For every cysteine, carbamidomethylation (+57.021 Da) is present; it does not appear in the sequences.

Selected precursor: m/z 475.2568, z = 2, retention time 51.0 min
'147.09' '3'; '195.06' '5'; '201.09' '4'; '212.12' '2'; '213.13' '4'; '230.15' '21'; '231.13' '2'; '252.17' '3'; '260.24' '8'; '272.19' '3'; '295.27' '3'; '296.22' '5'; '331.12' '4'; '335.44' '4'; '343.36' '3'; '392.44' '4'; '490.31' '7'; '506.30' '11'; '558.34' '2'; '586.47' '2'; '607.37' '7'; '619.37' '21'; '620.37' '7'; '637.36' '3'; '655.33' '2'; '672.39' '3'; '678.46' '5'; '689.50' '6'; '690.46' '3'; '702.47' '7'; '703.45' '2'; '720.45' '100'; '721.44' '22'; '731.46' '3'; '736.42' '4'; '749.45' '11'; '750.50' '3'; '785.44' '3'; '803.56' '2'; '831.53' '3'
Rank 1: TQTEMVLK 99%
PTMs: none
Molecular formula: C40H72N10O14S
Calculated mass: 948.4950 Da
Matched intensity: 68%
Cleavages seen: 5 of 7
Organism: Bdellovibrio bacteriovorus
Measured neutral mass: 948.499 Da
Ion assignments: 147.09 (y1); 260.24 (y2); 490.31 (y4); 619.37 (y5); 720.45 (y6); 230.15 (b2); 331.12 (b3); 803.56 (b7); 702.47 (y6-H2O); 831.53 (y7-NH3); 212.12 (b2-H2O); 213.13 (b2-NH3); 672.39 (b6-H2O); 785.44 (b7-H2O); 620.37 (y5 13C); 721.44 (y6 13C)

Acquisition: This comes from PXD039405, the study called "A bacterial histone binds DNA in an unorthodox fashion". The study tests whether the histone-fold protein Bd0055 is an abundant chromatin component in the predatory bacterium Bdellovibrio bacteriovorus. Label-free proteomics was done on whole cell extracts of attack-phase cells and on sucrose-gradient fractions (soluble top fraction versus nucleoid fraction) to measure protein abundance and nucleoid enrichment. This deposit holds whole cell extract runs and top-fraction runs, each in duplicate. Digestion protease: trypsin. Fragmentation type: CID. MS2 resolution: low (0.5 m/z tolerance).